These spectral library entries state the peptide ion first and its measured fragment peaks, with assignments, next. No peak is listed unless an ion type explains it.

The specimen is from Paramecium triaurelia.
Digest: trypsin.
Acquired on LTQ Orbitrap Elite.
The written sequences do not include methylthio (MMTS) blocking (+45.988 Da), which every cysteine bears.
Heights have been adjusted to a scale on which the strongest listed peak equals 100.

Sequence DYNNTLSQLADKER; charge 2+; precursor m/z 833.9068
136.076	8	Y immonium
175.119	25	y1
216.098	8	internal NT
229.093	11	internal NN
251.103	35	a2
279.097	19	b2
304.163	9	y2
312.130	4	internal NNT-H2O
330.140	6	internal NNT
393.140	15	b3
432.257	29	y3
547.284	16	y4
590.217	15	b5-H2O
608.232	23	b5
618.322	25	y5
703.304	11	b6-H2O
731.408	27	y6
859.460	21	y7
946.497	100	y8
1059.578	56	y9
1160.621	32	y10
1274.676	21	y11
1388.721	7	y12
Probability: 99%